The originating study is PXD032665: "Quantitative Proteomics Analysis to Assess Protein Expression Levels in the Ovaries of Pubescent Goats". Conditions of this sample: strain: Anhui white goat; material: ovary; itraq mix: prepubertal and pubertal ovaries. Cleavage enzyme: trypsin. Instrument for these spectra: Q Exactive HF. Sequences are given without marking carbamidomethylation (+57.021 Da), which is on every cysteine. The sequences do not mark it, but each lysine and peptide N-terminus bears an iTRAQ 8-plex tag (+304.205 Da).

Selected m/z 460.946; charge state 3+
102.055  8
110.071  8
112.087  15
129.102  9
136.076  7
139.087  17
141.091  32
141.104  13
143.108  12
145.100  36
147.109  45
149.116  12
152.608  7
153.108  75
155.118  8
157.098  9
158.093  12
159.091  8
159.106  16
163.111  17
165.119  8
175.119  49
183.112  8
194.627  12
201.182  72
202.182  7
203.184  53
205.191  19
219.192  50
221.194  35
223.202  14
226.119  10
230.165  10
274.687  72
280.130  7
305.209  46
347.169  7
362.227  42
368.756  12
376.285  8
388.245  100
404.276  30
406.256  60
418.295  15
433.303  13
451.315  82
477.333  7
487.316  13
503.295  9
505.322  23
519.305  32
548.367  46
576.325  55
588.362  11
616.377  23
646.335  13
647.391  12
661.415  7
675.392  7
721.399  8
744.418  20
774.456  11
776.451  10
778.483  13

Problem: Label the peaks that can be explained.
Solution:
y1+: 451.315
y2++: 274.687
b3+: 576.325
y2+: 548.367
tag ion: 305.209
b2+: 519.305
b1+: 404.276
b5-H2O+: 744.418
y1-H2O+: 433.303
a1+: 376.285
b4+: 675.392

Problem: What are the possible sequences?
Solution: VDGVSAPK
Match probability: 99%
Not ruled out: none in contention